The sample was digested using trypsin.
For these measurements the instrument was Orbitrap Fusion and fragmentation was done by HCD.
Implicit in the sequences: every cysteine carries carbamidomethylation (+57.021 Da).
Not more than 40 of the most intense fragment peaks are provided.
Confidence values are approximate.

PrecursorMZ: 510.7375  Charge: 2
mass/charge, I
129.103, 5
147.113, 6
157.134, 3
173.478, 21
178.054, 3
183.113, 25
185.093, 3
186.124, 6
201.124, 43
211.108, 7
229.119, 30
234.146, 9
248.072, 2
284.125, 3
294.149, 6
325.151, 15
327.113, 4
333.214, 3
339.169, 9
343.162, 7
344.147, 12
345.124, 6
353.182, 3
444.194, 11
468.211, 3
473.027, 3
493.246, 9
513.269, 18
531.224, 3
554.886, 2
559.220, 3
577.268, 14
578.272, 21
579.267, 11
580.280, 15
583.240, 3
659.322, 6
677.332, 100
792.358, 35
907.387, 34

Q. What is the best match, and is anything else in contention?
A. LDDPSCVSK
Reliability: almost certain, 99%

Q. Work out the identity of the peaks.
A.
y6	677.332
a2	201.124
y7	792.358
y8	907.387
b2	229.119
y5	580.280
b3	344.147
int(PSCV)	444.194
y2	234.146
y4	493.246
y6++	339.169
b2-H2O	211.108
y6-H2O	659.322
y1	147.113
int(PSC)	345.124
y1-H2O	129.103
int(PSC-H2O)	327.113
int(PS)	185.093
y3	333.214
int(PSCVS)	531.224
int(SC)	248.072

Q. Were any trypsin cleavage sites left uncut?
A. Zero.

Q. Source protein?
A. 3-phosphoshikimate 1-carboxyvinyltransferase (aroA, Q72EV5), residues 417 to 425.

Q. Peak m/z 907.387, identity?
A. You are looking at y8 at m/z 907.387, which corresponds to the last 8 residues (DDPSCVSK), charge 1+.